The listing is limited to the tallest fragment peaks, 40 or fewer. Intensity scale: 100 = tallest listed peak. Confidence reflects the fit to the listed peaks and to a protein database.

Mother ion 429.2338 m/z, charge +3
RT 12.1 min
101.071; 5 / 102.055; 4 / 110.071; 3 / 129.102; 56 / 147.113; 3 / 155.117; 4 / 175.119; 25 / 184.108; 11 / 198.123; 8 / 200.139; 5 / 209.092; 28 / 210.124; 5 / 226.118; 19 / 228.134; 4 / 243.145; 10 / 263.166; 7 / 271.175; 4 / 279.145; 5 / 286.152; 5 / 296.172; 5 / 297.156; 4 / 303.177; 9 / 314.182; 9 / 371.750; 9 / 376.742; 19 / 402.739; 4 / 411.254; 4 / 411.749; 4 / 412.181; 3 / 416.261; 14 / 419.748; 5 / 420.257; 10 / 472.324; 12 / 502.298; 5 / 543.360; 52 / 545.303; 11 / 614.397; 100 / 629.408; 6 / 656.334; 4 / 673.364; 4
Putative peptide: KLNEQQELQR
Match confidence: probable
Other contenders: none close
Elemental formula: C53H92N18O19
Error: +0.7 ppm
Backbone bonds with an ion: 5 of 9
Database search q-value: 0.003
Protein match: Nesprin-1 (SYNE1, Q8NF91)
Position in protein: 7925-7934
Neutral mass: 1284.680 Da
Residues whose order the peaks leave open: K1-Q5
Peak assignments: imm. Q = 101.07, imm. E = 102.06, y1 = 175.12, y2-NH3 = 286.15, y2 = 303.18, y3 = 416.26, y4 = 545.30, y5-NH3 = 656.33, y5 = 673.36
Looks chimeric with: NKAAALLR, charge 2, m/z 428.77; its peaks: b2 = 243.15, b3 = 314.18, y4 = 472.32, y5 = 543.36, y6 = 614.40

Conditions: Sample source (organism): Homo sapiens. Proteins were subjected to digestion with trypsin. Acquisition: HCD on Q Exactive.